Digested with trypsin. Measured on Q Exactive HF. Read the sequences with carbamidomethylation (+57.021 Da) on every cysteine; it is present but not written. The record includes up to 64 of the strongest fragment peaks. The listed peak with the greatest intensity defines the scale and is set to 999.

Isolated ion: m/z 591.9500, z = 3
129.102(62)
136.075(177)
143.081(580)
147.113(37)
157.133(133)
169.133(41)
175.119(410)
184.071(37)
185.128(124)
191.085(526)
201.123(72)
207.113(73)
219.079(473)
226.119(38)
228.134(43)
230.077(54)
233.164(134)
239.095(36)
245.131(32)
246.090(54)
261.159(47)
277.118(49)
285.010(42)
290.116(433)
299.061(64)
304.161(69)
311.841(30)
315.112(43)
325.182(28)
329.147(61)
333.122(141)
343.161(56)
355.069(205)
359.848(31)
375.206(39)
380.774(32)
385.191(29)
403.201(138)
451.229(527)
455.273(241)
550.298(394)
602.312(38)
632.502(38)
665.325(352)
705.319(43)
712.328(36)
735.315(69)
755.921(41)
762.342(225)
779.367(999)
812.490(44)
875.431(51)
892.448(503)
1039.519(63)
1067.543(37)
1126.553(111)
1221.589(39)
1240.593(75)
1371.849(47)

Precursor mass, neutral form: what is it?
1772.828 Da. Working: subtract the proton mass 1.00728 from the m/z, then multiply by 3.

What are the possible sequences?
AMSIMNSFVNDLFER
Confidence: almost certain

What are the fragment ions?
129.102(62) [?]
136.075(177) [?]
143.081(580) [?]
147.113(37) [?]
157.133(133) [?]
169.133(41) [?]
175.119(410) [y1]
184.071(37) [?]
185.128(124) [?]
191.085(526) [?]
201.123(72) [?]
207.113(73) [?]
219.079(473) [?]
226.119(38) [y3(2+)]
228.134(43) [?]
230.077(54) [?]
233.164(134) [?]
239.095(36) [?]
245.131(32) [?]
246.090(54) [?]
261.159(47) [?]
277.118(49) [?]
285.010(42) [?]
290.116(433) [b3]
299.061(64) [?]
304.161(69) [y2]
311.841(30) [?]
315.112(43) [internal-MNS-H2O]
325.182(28) [?]
329.147(61) [internal-VND]
333.122(141) [internal-MNS]
343.161(56) [internal-NDL]
355.069(205) [?]
359.848(31) [?]
375.206(39) [a4]
380.774(32) [?]
385.191(29) [b4-H2O]
403.201(138) [b4]
451.229(527) [y3]
455.273(241) [?]
550.298(394) [?]
602.312(38) [?]
632.502(38) [?]
665.325(352) [?]
705.319(43) [?]
712.328(36) [?]
735.315(69) [b7]
755.921(41) [?]
762.342(225) [?]
779.367(999) [?]
812.490(44) [?]
875.431(51) [y7-NH3]
892.448(503) [y7]
1039.519(63) [y8]
1067.543(37) [?]
1126.553(111) [y9]
1221.589(39) [?]
1240.593(75) [y10]
1371.849(47) [?]

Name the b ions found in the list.
b3, b4 and b7.

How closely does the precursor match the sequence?
From the calculated m/z, 591.9481, an error of +3.1 ppm follows.

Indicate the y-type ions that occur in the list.
y1, y2, y3, y7, y8, y9 and y10.

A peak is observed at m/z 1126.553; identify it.
You are looking at y9 at m/z 1126.553, which corresponds to the last 9 residues (SFVNDLFER), charge 1+.